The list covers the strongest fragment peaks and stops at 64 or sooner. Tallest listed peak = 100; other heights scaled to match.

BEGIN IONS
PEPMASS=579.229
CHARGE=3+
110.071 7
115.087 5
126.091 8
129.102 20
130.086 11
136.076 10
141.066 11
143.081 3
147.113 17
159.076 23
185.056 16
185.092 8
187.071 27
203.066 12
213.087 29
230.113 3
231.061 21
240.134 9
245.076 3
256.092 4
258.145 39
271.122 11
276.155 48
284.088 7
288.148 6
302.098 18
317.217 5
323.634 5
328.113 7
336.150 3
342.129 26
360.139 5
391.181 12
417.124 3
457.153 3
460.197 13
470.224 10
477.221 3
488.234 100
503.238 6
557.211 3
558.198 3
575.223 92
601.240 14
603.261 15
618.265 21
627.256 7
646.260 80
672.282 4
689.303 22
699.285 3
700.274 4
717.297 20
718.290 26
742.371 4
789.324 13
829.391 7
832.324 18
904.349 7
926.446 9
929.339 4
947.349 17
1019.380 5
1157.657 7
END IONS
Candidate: MRGDDAADDADDPDEK (99%)
Matched intensity: 85%
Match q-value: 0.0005
Measured neutral mass: 1734.665 Da
Residues whose order the peaks leave open: M1-R2, G3-D4
Fragment ions: [(147.113, "y1 +K"), (276.155, "y2 +E"), (391.181, "y3 +D"), (488.234, "y4 +P"), (603.261, "y5 +D"), (718.290, "y6 +D"), (789.324, "y7 +A"), (904.349, "y8 +D"), (1019.380, "y9 +D"), (288.148, "b2 +MR"), (460.197, "b4 +GD"), (575.223, "b5 +D"), (646.260, "b6 +A"), (323.634, "b6++"), (717.297, "b7 +A"), (832.324, "b8 +D"), (947.349, "b9 +D"), (129.102, "y1-H2O"), (130.086, "y1-NH3"), (258.145, "y2-H2O"), (470.224, "y4-H2O"), (271.122, "b2-NH3"), (557.211, "b5-H2O"), (558.198, "b5-NH3"), (699.285, "b7-H2O"), (700.274, "b7-NH3"), (929.339, "b9-H2O"), (618.265, "a6"), (689.303, "a7"), (115.087, "internal-AA-CO"), (143.081, "internal-AA"), (159.076, "internal-DA-CO"), (185.092, "internal-DP-CO"), (187.071, "internal-DA"), (203.066, "internal-DD-CO"), (213.087, "internal-DP"), (231.061, "internal-DD"), (245.076, "internal-DE"), (302.098, "internal-DDA"), (328.113, "internal-DDP"), (342.129, "internal-PDE"), (417.124, "internal-DDAD"), (457.153, "internal-DPDE")]

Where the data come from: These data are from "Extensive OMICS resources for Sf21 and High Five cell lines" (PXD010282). The study covers Spodoptera frugiperda and Trichoplusia ni. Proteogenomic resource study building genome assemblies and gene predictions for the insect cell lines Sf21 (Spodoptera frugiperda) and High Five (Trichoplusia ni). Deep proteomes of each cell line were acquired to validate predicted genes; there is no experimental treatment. Recorded for this sample: strain: Sf21; material: cells; extract: tryptic peptides, high pH reversed-phase prefractionated; method: MaxQuant Andromeda peak list, HCD FTMS. The sample was digested using trypsin. Processing: isotope clusters collapsed and converted to charge 1; other peaks left as measured.